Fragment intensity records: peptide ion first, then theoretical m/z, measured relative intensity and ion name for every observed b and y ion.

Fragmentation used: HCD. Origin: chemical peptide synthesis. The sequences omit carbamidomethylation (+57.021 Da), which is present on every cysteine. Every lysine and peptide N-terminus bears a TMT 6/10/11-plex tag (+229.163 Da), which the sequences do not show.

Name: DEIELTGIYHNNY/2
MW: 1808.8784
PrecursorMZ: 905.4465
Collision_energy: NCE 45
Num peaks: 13
182.081 2 y1
296.124 1 y2
345.197 38 b1
410.167 1 y3
474.240 87 b2
547.226 3 y4
587.324 45 b3
716.366 100 b4
829.450 28 b5
930.498 14 b6
987.520 36 b7
1100.604 6 b8
1263.667 1 b9

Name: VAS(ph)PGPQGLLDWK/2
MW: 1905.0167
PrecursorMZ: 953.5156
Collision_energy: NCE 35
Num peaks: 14
329.239 41 b1
376.276 44 y1
400.276 25 b2
562.355 100 y2
593.345 4 y8^2+
677.382 21 y3
721.348 6 b5
790.466 16 y4
903.550 5 y5
960.572 17 y6
1185.683 15 y8
1242.704 8 y9
1339.757 40 y10
1344.676 6 b11

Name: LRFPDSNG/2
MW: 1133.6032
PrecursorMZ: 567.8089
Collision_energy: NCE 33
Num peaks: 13
190.082 6 y2
277.114 2 y3
343.254 2 b1
372.242 3 b4^2+
429.755 100 b5^2+
473.271 7 b6^2+
489.194 8 y5
499.355 5 b2
530.293 21 b7^2+
636.262 3 y6
646.424 2 b3
792.363 5 y7
858.503 3 b5

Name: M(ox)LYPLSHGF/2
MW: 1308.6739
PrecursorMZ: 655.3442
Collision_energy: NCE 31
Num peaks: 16
166.086 2 y1
223.108 4 y2
360.167 70 y3
377.206 13 b1
447.199 27 y4
490.290 27 b2
544.294 12 b7^2+
560.283 3 y5
572.805 27 b8^2+
653.353 100 b3
657.336 25 y6
750.406 5 b4
820.399 4 y7
863.490 46 b5
950.522 78 b6
1087.581 2 b7

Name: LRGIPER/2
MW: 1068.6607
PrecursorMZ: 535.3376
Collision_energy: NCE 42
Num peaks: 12
175.119 100 y1
335.234 3 b4^2+
343.254 6 b1
364.214 2 y6^2+
383.760 5 b5^2+
401.214 9 y3
448.282 6 b6^2+
499.355 6 b2
556.377 4 b3
571.320 13 y5
669.461 3 b4
895.556 22 b6

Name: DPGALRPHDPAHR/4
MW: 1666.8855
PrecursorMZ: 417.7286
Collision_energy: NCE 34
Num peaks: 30
156.593 2 y2^2+
175.119 30 y1
192.111 2 y3^2+
240.638 60 y4^2+
277.140 1 y7^3+
298.151 5 y5^2+
312.178 27 y2
345.197 88 b1
358.540 13 b8^3+
383.215 37 y3
396.882 31 b9^3+
415.207 3 y7^2+
420.250 22 b6^2+
429.233 2 b10^3+
441.906 8 y12^3+
442.250 7 b2
468.777 32 b7^2+
480.268 100 y4
493.257 2 y8^2+
499.271 24 b3
537.306 33 b8^2+
549.799 7 y9^2+
570.308 11 b4
585.318 7 y10^2+
594.820 67 b9^2+
613.829 10 y11^2+
678.865 3 b11^2+
683.393 2 b5
747.394 7 b12^2+
829.406 1 y7

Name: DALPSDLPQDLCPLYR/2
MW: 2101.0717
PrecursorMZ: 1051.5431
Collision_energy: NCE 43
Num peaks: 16
175.119 22 y1
338.182 4 y2
345.197 97 b1
416.234 100 b2
529.318 41 b3
548.319 18 y4
626.371 2 b4
708.350 5 y5
713.403 2 b5
821.434 36 y6
828.430 28 b6
936.461 3 y7
941.514 8 b7
1161.572 8 y9
1274.656 12 y10
1573.768 2 y13

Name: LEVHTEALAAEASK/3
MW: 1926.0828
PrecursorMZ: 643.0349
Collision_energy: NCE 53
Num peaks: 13
343.254 22 b1
354.716 23 b4^2+
376.276 10 y1
405.240 13 b5^2+
463.308 9 y2
469.761 5 b6^2+
472.297 100 b2
505.279 2 b7^2+
534.345 6 y3
571.365 58 b3
663.387 2 y4
708.424 4 b4
734.425 1 y5

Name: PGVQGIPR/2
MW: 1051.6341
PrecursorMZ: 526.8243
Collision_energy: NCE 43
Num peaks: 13
175.119 57 y1
272.172 81 y2
335.206 3 y6^2+
384.244 36 b2
385.256 10 y3
442.277 19 y4
483.313 49 b3
570.336 12 y5
611.371 35 b4
668.393 100 b5
669.404 32 y6
726.426 14 y7
781.477 17 b6